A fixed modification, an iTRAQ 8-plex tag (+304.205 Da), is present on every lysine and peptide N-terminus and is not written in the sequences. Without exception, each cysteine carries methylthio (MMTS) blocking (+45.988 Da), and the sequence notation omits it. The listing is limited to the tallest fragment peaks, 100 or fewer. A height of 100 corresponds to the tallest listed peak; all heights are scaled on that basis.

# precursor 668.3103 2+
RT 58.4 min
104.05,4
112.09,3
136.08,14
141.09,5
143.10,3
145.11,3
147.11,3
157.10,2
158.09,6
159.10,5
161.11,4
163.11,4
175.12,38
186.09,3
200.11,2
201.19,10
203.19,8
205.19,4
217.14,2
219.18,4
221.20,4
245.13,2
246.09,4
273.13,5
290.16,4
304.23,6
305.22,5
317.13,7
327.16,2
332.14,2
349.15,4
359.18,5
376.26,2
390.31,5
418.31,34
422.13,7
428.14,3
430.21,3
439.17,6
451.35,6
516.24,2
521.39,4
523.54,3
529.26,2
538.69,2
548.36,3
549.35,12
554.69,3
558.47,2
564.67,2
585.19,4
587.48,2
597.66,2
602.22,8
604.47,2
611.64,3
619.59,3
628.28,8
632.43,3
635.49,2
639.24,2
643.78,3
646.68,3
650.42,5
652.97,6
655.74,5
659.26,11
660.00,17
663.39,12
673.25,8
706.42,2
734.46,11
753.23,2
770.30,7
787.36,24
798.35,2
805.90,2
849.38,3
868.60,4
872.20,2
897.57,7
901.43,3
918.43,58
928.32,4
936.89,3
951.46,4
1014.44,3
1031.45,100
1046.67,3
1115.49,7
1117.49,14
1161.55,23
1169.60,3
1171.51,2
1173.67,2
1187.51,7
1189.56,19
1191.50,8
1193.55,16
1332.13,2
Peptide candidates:
1) LMNAYCDR (confident)
Molecular formula: C48[13C]7H90N15[15N]O16S3 | Intensity explained: 44% | Backbone bonds with an ion: 7 of 7 | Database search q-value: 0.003 | Neutral mass: 1334.606 Da
Peak identities: {"immonium M": 104.05, "immonium Y": 136.08, "y1-H2O": 157.10, "y1-NH3": 158.09, "y1": 175.12, "y2-NH3": 273.13, "y2": 290.16, "a1": 390.31, "b1": 418.31, "y3-NH3": 422.13, "y3": 439.17, "a2": 521.39, "b2": 549.35, "y4-NH3": 585.19, "y4": 602.22, "a3": 635.49, "parent-H2O++": 659.26, "b3": 663.39, "y5": 673.25, "a4": 706.42, "b4": 734.46, "y6-NH3": 770.30, "y6": 787.36, "b5": 897.57, "y7": 918.43, "b7": 1161.55}

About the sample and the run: Source organism: Vitis vinifera. Recorded for this sample: strain: 41B embryogenic cell line; material: nuclei of embryogenic suspension cells; medium: half-strength MS medium with glycerol, maltose and naphthoxyacetic acid; extract: NaCl fraction (nucleosolic proteins); itraq mix: wild type (4 channels) and VvMSA-RNAi (4 channels). The protease used was trypsin. The experiment used LTQ Orbitrap Velos as its mass spectrometer. Fragment tolerance: 0.5 m/z.